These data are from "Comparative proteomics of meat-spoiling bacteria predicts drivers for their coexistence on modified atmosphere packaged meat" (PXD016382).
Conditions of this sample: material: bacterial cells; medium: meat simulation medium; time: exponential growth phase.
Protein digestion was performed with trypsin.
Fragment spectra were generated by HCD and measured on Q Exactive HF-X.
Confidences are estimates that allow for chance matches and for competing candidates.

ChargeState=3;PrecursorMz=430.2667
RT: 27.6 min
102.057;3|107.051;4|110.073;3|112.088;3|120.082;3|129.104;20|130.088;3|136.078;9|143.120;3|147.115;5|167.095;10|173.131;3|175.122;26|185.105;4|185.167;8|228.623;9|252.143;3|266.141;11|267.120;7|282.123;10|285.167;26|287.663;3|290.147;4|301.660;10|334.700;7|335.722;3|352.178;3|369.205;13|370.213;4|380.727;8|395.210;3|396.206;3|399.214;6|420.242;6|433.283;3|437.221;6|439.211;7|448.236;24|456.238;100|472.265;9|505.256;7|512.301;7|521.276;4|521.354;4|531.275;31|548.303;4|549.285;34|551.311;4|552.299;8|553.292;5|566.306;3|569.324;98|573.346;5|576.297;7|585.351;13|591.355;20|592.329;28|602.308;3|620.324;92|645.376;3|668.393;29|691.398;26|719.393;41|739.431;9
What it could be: {"KPVM(+15.99)LIGTGTKK": "90%"}
Monoisotopic mass: 1287.7584 Da
Bonds covered: 5 of 11
Measured neutral mass: 1287.778 Da
Interpreted peaks:
102.057;3 "?"|107.051;4 "?"|110.073;3 "?"|112.088;3 "?"|120.082;3 "?"|129.104;20 "y1-18"|130.088;3 "y1-17"|136.078;9 "?"|143.120;3 "?"|147.115;5 "y1"|167.095;10 "?"|173.131;3 "?"|175.122;26 "?"|185.105;4 "?"|185.167;8 "?"|228.623;9 "?"|252.143;3 "?"|266.141;11 "?"|267.120;7 "?"|282.123;10 "?"|285.167;26 "?"|287.663;3 "?"|290.147;4 "?"|301.660;10 "?"|334.700;7 "?"|335.722;3 "?"|352.178;3 "?"|369.205;13 "?"|370.213;4 "?"|380.727;8 "?"|395.210;3 "?"|396.206;3 "?"|399.214;6 "?"|420.242;6 "b8-17^2"|433.283;3 "y4"|437.221;6 "?"|439.211;7 "?"|448.236;24 "?"|456.238;100 "?"|472.265;9 "b4"|505.256;7 "?"|512.301;7 "?"|521.276;4 "?"|521.354;4 "b5-64"|531.275;31 "?"|548.303;4 "?"|549.285;34 "?"|551.311;4 "?"|552.299;8 "?"|553.292;5 "?"|566.306;3 "?"|569.324;98 "?"|573.346;5 "y6-18"|576.297;7 "?"|585.351;13 "b5"|591.355;20 "y6"|592.329;28 "?"|602.308;3 "?"|620.324;92 "?"|645.376;3 "?"|668.393;29 "?"|691.398;26 "?"|719.393;41 "?"|739.431;9 "?"